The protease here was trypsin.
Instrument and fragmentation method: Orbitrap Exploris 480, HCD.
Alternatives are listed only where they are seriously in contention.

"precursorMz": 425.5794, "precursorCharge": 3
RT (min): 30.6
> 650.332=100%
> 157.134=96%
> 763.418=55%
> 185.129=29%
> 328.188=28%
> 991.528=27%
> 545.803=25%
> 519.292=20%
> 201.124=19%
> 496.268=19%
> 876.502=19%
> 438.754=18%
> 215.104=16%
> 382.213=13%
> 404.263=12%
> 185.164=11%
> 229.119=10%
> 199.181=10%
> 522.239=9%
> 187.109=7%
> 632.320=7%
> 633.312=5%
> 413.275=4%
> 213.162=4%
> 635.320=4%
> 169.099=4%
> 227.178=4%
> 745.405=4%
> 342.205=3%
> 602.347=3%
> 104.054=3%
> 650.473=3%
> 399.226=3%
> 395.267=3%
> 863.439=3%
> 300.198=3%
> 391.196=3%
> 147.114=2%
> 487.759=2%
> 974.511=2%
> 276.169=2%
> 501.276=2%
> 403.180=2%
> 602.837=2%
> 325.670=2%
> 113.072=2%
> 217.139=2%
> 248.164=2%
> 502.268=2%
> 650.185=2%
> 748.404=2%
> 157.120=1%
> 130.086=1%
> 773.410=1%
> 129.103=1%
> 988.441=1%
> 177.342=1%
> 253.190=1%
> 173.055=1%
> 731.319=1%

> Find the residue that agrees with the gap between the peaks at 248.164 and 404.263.
Gap: 156.099 | Match: arginine (R) | Residue mass: 156.101

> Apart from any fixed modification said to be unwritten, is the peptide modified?
None.

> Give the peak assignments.
y1 +K 147.114, y2 +T 248.164, y3 +R 404.263, y4 +D 519.292, y5 +M 650.332, y5 2+ 325.670, y6 +I 763.418, y6 2+ 382.213, y7 +L 876.502, y7 2+ 438.754, y8 +D 991.528, y8 2+ 496.268, y9 2+ +V 545.803, y10 2+ +L 602.347, b2 +AL 185.129, b4 +VD 399.226, y1-H2O 129.103, y1-NH3 130.086, y4-H2O 501.276, y4-NH3 502.268, y5-H2O 632.320, y5-NH3 633.312, y6-H2O 745.405, y8-NH3 974.511, y8-NH3 2+ 487.759, a2 157.134, int. LV-CO 185.164, int. VD-CO 187.109, int. LI-CO 199.181, int. DL-CO 201.124, int. LV 213.162, int. VD 215.104, int. LI 227.178, int. DL 229.119, int. LVD 328.188, int. DLI 342.205, int. MDR 403.180, M immonium 104.054

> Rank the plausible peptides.
ALVDLIMDRTK
Confidence in the match: 99%

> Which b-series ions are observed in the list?
b2 and b4.

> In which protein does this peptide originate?
Pre-heme d1 synthase (ahbC, A0A4V0YR99, Solidesulfovibrio carbinolicus), residues 235 to 245.

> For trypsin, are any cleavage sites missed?
Cleavage did not occur after R9; the total is 1.

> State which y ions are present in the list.
y1, y2, y3, y4, y5, y6, y7, y8, y9 and y10.